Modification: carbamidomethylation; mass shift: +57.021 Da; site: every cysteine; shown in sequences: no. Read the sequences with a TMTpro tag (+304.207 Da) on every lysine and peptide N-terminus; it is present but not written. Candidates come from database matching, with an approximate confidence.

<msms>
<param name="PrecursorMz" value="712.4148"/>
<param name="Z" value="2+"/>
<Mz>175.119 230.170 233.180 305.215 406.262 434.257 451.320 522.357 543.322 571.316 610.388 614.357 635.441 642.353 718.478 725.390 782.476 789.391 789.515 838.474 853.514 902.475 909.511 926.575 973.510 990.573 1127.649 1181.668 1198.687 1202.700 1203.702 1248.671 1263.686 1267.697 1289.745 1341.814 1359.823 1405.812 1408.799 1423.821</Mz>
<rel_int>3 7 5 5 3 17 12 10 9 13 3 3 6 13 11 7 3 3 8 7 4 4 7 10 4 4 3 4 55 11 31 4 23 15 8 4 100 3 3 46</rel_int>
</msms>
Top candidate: EHAM[+15.9949]LAK (very high, 99%)
Modified residues: oxidation on M4; Formula: C50[13C]14H108N12[15N]4O17S; Calculated monoisotopic mass: 1422.8150 Da; Precursor mass error: +0.0 ppm; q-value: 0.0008; Source protein: Eukaryotic peptide chain release factor GTP-binding subunit ERF3A isoform X1 (GSPT1, A0A9F2PLJ6); Position in protein: 202-208; Taxon: Python bivittatus; Stretches of unproven order: none
Peak assignments:
305.215	whole tag
406.262	a1
434.257	b1
451.320	y1
522.357	y2
543.322	a2
571.316	b2
614.357	a3
635.441	y3
642.353	b3
718.478	y4-CH4SO
725.390	b4-CH4SO
782.476	y4
789.391	b4
789.515	y5-CH4SO
838.474	b5-CH4SO
853.514	y5
902.475	b5
909.511	b6-CH4SO
926.575	y6-CH4SO
973.510	b6
990.573	y6
1423.821	precursor

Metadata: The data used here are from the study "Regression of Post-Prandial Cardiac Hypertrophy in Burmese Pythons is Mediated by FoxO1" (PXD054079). The sample comes from Python bivittatus. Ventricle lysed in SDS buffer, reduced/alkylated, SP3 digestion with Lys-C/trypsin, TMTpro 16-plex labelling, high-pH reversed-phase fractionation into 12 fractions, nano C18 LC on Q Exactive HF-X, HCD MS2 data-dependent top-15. The sample: material: heart ventricle tissue; mixed: pooled feeding timepoints (TMT multiplex). The protease here was trypsin. The peptides were measured on Q Exactive HF-X. Fragment m/z values are singly charged equivalents where a charge could be assigned, and as recorded otherwise.